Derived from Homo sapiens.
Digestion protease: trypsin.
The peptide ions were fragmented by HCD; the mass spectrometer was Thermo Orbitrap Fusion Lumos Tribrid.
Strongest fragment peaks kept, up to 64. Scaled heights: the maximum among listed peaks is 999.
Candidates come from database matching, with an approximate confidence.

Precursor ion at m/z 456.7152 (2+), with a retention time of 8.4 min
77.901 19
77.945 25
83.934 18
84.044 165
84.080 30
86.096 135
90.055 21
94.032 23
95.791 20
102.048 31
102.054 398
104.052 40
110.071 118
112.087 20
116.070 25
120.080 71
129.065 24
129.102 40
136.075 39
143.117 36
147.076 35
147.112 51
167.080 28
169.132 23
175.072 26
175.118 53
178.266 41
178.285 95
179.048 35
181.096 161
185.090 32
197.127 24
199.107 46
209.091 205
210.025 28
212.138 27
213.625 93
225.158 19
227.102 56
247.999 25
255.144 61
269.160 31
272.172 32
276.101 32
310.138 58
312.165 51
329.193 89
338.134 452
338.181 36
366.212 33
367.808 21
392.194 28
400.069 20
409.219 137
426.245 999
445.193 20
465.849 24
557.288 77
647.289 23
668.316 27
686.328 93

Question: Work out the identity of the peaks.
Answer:
84.044: imm(E-H2O)
102.054: a1
104.052: imm(M)
112.087: imm(R-NH3)
175.118: y1
199.107: a2
209.091: b2-H2O
213.625: y4++
227.102: b2
255.144: y2-NH3
272.172: y2
312.165: y3-NH3
329.193: y3
338.134: b3-H2O
392.194: y7++
409.219: y4-NH3
426.245: y4
557.288: y5
668.316: y6-H2O
686.328: y6

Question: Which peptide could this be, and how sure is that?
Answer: EPEMPGPR, almost certain

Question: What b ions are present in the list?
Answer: b2.

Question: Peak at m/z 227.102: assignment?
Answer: Assignment for m/z 227.102: b2, i.e. the first 2 residues (EP), charge 1+.

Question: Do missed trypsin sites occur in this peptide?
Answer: Count: 0.